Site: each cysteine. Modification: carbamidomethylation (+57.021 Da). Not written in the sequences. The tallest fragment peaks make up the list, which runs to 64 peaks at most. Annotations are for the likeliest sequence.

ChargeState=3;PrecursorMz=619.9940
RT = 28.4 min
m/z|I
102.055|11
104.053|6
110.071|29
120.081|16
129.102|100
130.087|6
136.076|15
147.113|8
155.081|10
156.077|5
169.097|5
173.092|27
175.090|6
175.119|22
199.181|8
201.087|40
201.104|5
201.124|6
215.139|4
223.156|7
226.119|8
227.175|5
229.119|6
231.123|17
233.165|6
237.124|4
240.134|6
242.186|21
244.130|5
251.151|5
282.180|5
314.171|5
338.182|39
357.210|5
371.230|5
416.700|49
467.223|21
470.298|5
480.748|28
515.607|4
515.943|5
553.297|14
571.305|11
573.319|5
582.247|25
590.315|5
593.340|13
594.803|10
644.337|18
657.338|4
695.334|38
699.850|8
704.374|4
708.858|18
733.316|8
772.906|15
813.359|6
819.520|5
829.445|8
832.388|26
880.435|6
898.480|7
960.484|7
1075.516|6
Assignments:
- imm. E, 102.055
- imm. H, 110.071
- imm. Y, 136.076
- a2, 173.092
- y1, 175.119
- b2, 201.087
- internal EV-CO, 201.124
- internal HI-CO, 223.156
- internal EV, 229.119
- internal LK, 242.186
- internal DK, 244.130
- internal HI, 251.151
- b3, 314.171
- y2, 338.182
- internal KEV, 357.210
- internal ELK, 371.230
- y6++, 416.700
- y3, 467.223
- internal LKEV, 470.298
- y7++, 480.748
- y12+++, 515.607
- y12+++ iso1, 515.943
- b5-H2O, 553.297
- b5, 571.305
- b10-H2O++, 573.319
- y4, 582.247
- y9++, 594.803
- y10++, 644.337
- y5, 695.334
- y11-H2O++, 699.850
- y11++, 708.858
- y12++, 772.906
- y13++, 829.445
- y6, 832.388
- b8, 898.480
- y7, 960.484
- y8, 1075.516
ID: AELKEVLDKHIDEYR
How sure: 0.99
PTMs: none | Chemical formula: C82H132N22O27 | Precursor mass error: -1.6 ppm | Bonds covered: 13 of 14 | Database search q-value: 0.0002 | Organism: Salmo salar | Precursor neutral mass: 1856.960 Da

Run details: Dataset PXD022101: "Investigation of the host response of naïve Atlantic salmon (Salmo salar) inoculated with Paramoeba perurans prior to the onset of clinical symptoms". The sample originates from Salmo salar. The sample: material: blood serum. The digestion used trypsin. Acquired on Q Exactive with HCD.